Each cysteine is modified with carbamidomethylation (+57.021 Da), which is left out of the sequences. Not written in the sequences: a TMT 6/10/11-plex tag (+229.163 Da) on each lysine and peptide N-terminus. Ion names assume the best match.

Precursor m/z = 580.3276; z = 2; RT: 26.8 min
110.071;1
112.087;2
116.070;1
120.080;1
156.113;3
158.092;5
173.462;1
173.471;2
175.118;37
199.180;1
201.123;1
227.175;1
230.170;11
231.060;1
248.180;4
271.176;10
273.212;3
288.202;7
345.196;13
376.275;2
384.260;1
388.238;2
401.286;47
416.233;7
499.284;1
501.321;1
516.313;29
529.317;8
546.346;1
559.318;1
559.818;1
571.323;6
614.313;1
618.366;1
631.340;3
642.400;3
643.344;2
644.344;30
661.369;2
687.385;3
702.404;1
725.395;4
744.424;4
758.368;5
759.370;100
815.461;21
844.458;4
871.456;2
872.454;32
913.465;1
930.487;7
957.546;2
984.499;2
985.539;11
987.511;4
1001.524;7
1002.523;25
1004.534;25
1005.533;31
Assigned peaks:
imm R-NH3 112.087
y1-NH3 158.092
y1 175.118
internal-IL-CO 199.180
internal-IL 227.175
cleaved tag 230.170
internal-DD 231.060
y2-NH3 271.176
y2 288.202
b1 345.196
y3-NH3 384.260
a2 388.238
y3 401.286
b2 416.233
y4-NH3 499.284
a3 501.321
y4 516.313
b3 529.317
precursor-H2O 2+ 571.323
y5-NH3 614.313
y5 631.340
b4 644.344
y6 744.424
b5 759.370
y7 815.461
a6 844.458
b6 872.454
a7 957.546
b7 985.539
Top hit: DALDDILR [0.99]
Elemental formula: C47[13C]4H87N12[15N]O17
Calculated monoisotopic mass: 1158.6447 Da
Mass error: -3.5 ppm
Bonds covered: 7 of 7
From protein: Pyrimidine-specific carbamoyl phosphate synthase-aspartate carbamoyl transferase (CTHT_0032600, G0S583)
Taxon: Chaetomium thermophilum
Observed mass: 1158.641 Da
Residues whose order the peaks leave open: none

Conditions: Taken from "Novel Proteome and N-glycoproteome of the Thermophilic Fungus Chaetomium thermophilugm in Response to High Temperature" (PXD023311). The origin of the sample is Thermochaetoides thermophila. Recorded for this sample: strain: CGMCC 3.17990; material: mycelium; medium: CCM medium; time: 3 days growth; temperature: 30, 50 and 55 °C mixed in one TMT set; fraction: 7. Proteolytic enzyme: trypsin. Peptides were fragmented with HCD and the spectra were recorded on Q Exactive Plus.